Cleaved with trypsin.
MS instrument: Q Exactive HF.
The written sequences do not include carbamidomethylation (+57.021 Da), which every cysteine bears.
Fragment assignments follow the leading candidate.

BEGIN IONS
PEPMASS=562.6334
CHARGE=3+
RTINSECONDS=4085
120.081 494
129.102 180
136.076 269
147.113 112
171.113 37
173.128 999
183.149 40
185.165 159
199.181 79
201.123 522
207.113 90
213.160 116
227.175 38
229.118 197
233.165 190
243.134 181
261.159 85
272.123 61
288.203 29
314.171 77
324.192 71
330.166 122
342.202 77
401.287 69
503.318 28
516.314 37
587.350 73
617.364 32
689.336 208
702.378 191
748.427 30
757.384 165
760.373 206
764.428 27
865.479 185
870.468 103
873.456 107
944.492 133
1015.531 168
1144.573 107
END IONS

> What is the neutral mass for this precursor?
Result 1684.878 Da; calc: (m/z − 1.00728) × 3.

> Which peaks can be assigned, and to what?
imm. F	120.081
y1-18	129.102
y1	147.113
a2	173.128
int(VI-28)	185.165
b2	201.123
int(VI)	213.160
int(EV)	229.118
int(LE)	243.134
int(EAA)	272.123
int(IEA)	314.171
int(LEV-18)	324.192
b3	330.166
int(LEV)	342.202
y6	689.336
y7	760.373
y8	873.456
y9	944.492
y10	1015.531
y11	1144.573

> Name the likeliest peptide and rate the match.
{"SLEVIEAALAGFNHSK": "99%"}